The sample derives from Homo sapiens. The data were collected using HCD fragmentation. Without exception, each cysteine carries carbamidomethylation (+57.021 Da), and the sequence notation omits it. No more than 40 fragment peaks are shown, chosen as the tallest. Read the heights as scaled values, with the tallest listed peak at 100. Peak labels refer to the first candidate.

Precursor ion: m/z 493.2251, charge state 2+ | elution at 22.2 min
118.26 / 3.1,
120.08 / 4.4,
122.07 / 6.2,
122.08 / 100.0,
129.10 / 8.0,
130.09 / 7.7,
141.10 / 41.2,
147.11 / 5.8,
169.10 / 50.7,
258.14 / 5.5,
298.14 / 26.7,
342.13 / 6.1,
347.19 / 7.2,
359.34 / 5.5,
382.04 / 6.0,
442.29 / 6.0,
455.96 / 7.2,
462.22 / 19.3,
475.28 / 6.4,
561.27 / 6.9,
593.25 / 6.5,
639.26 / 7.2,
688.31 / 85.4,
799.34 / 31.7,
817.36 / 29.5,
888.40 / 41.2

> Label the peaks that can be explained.
y1 +K at 147.11, y3 +AE at 347.19, y4 +D at 462.22, y6 +PE at 688.31, y7 +E at 817.36, y8 +A at 888.40, b2 +PA at 169.10, b3 +E at 298.14, b6 +PED at 639.26, y1-H2O at 129.10, y1-NH3 at 130.09, y2-H2O at 258.14, y7-H2O at 799.34, a2 at 141.10, internal PED at 342.13

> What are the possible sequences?
* PAEPEDAEK (0.99)

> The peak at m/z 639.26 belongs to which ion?
The peak at m/z 639.26 is assigned to b6, which represents the first 6 residues (PAEPED), charge 1+.

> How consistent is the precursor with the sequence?
A theoretical m/z of 493.2273 puts the error at -4.4 ppm.